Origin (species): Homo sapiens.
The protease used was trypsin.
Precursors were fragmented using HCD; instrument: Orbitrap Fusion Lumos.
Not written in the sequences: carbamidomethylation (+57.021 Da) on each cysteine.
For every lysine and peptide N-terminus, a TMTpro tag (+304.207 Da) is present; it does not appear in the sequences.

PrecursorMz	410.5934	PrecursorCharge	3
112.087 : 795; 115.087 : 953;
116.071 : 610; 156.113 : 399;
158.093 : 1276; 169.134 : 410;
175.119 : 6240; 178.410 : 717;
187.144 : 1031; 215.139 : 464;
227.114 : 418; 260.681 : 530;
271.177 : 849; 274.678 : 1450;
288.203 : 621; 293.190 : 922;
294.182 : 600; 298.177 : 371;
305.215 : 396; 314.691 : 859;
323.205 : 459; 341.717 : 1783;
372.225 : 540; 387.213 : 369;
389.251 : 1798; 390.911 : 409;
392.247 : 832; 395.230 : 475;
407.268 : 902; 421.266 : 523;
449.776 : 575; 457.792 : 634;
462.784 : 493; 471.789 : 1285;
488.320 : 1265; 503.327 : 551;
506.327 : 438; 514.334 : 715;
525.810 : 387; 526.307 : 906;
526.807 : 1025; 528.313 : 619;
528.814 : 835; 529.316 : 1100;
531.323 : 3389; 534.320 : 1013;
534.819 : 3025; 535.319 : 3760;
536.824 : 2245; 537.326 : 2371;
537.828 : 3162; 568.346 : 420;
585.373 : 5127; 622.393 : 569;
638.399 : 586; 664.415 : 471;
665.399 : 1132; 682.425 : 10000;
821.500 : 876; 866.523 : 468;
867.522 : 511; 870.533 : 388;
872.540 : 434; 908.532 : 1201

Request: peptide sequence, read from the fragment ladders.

Precursor m/z 410.5934, charge 3+, neutral mass 1228.758 Da.

y series read C-terminus first; origin at water plus a proton (19.018):
y1 175.119: +156.101 = R
y2 288.203: +113.084 = L/I
y3 389.251: +101.048 = T
y4 488.320: +99.069 = V
y5 585.373: +97.053 = P
y6 682.425: +97.052 = P
Interval from the last y ion to the full peptide (MH+): 547.34 = a gap (could be R + S, after taking off the terminal +304.21, in either order)

That gives [547.34 Da]PPVTLR; these steps do not settle the rest. Any L could be I.

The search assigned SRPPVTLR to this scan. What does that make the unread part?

547.34 = (+304.21)-SR (calculated 547.340)
Total: 1228.758 Da calculated, 1228.758 Da from the precursor.

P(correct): 99%
Assignments:
682.43,y6
175.12,y1
585.37,y5
531.32,b2-17
389.25,y3
341.72,y6^2+
274.68,b2^2+
471.79,b6^2+
158.09,y1-17
488.32,y4
665.40,y6-17
187.14,int(TL-28)
293.19,y5^2+
821.50,y7-17
314.69,b3-17^2+
271.18,y2-17
392.25,b1
112.09,imm. R-17
288.20,y2
294.18,int(PPV)
372.23,y3-17
421.27,b5^2+
462.78,b6-18^2+
395.23,int(PPVT)
664.42,y6-18
215.14,int(TL)
323.21,b3^2+
568.35,y5-17
305.22,whole tag
298.18,int(PVT)